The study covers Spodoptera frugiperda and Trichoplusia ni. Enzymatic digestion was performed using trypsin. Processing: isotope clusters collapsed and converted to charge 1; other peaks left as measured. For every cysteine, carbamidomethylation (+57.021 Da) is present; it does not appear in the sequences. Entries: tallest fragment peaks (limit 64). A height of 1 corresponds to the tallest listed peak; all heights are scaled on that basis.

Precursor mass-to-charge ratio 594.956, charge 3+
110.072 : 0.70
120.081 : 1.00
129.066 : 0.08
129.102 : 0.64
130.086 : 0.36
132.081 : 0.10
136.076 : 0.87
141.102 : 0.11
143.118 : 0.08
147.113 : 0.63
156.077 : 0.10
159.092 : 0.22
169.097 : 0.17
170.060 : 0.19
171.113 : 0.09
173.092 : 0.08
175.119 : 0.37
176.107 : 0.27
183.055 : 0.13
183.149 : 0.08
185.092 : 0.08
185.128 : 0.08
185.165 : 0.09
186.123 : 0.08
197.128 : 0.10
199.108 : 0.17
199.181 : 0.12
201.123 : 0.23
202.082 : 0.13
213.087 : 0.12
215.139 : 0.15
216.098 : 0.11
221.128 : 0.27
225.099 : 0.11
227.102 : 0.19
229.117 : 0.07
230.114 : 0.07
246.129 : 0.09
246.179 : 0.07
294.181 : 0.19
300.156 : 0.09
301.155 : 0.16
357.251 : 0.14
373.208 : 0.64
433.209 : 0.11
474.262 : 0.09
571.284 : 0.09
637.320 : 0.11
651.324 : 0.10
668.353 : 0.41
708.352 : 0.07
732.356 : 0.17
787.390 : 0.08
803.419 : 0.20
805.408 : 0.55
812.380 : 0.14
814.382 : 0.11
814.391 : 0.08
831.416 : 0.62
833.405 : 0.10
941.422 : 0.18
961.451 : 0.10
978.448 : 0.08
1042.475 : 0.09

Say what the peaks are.
147.113 (y1 +K), 373.208 (y3 +PE), 474.262 (y4 +T), 637.320 (y5 +Y), 708.352 (y6 +A), 805.408 (y7 +P), 668.353 (b5), 831.416 (b6 +Y), 978.448 (b7 +M[+15.9949]), 129.102 (y1-H2O), 130.086 (y1-NH3), 229.117 (y4-NH3 2+), 787.390 (y7-H2O), 651.324 (b5-NH3), 814.391 (b6-NH3), 803.419 (a6), 433.209 (internal PAYT), 136.076 (imm. Y), 159.092 (imm. W)

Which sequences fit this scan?
WVRPEYM[+15.9949]PAYTPEK
Est. probability: 0.99
Next best: none close

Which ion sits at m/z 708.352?
m/z 708.352 corresponds to y6, i.e. the last 6 residues (AYTPEK), charge 1+.

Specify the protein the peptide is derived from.
Small ribosomal subunit protein uS15m (LOC118274562, A0A9R0DCC9, Spodoptera frugiperda), residues 23 to 36.

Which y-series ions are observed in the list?
y1, y3, y4, y5, y6 and y7.